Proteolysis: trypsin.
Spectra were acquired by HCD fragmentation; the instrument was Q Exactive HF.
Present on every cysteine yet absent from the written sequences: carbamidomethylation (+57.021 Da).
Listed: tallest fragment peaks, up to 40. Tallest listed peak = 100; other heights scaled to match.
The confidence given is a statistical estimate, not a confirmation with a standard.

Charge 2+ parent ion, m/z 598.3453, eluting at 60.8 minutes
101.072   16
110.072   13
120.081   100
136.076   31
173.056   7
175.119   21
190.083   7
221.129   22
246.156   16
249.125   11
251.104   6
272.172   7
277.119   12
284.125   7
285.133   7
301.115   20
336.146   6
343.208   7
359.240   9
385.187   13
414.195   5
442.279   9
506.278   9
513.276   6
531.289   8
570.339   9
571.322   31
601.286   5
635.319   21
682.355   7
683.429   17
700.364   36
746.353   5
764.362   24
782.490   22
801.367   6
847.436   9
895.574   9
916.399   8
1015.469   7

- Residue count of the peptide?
  It has 11 residues.

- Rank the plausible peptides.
    DGQIVLNIAPR - 0.99

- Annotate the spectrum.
  - y1, 175.119
- y2, 272.172
- y3, 343.208
- y5, 570.339
- y7, 782.490
- y8, 895.574
- b2, 173.056
- b3, 301.115
- b4, 414.195
- immonium Q, 101.072